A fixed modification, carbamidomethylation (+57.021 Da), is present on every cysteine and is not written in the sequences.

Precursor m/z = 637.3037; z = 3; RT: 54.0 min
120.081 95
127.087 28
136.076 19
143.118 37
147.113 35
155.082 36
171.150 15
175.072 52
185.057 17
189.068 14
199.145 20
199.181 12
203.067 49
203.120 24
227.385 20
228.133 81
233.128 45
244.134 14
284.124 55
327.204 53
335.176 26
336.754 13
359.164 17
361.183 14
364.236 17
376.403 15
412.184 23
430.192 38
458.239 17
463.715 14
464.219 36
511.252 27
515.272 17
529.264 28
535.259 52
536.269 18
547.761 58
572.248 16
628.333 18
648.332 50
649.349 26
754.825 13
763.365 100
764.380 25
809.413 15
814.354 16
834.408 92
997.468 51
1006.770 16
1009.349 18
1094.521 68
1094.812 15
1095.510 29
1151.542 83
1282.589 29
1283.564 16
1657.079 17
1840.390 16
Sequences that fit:
1. DSVGAVVMGPYADLAEGMK - 0.99
Calculated mass: 1908.8961 Da
Precursor error: -3.6 ppm
Cleavages seen: 14 of 18
Order not shown by the fragments: D1-S2, V3-A5, G17-M18
What each peak is:
ion	m/z
y7	763.365
y8	834.408
y11	1151.542
internal VGA	228.133
y10	1094.521
y10(2+)	547.761
b3-H2O	284.124
internal VGAV	327.204
a2	175.072
y5	535.259
y9	997.468
y6	648.332
b2	203.067
b5	430.192
y4	464.219
internal GP	155.082
y1	147.113
y12	1282.589
internal GP-CO	127.087
b6	529.264
b6-H2O	511.252
y3	335.176
b5-H2O	412.184
internal VV	199.145
immonium Y	136.076
b7	628.333
b2-H2O	185.057
internal VV-CO	171.150
internal MG	189.068

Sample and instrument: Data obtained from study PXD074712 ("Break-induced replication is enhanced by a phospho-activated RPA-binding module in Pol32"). The study covers Escherichia coli and Saccharomyces cerevisiae. Digestion: trypsin. Data were collected with HCD fragmentation on Orbitrap Exploris 480.